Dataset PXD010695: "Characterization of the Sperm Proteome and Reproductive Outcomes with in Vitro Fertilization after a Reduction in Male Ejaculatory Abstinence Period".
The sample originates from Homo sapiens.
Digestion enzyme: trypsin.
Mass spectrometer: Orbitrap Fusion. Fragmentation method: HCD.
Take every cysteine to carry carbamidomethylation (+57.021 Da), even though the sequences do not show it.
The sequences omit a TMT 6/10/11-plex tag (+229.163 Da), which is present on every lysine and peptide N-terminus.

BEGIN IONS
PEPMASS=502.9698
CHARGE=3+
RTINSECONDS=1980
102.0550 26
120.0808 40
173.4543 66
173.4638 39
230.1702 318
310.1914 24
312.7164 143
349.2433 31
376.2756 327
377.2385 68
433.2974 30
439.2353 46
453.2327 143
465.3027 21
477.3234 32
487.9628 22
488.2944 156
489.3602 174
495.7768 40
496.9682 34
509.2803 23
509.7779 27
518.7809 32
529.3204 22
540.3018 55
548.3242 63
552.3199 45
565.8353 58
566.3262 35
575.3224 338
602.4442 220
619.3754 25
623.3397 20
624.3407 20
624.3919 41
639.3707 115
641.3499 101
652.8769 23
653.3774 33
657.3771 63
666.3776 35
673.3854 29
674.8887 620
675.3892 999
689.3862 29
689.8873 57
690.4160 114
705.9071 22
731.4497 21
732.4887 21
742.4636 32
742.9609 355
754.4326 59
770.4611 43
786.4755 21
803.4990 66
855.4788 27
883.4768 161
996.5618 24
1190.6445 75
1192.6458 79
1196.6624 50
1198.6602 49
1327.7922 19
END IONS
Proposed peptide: FNQANTILK (prob. 55%)
Precursor neutral mass: 1505.888 Da
Labelled peaks: y1 (376.2756), cleaved tag (230.1702), y3 (602.4442), y2 (489.3602), b1 (377.2385), y8^2 (565.8353), imm. F (120.0808), p-H2O^3 (496.9682), a1 (349.2433)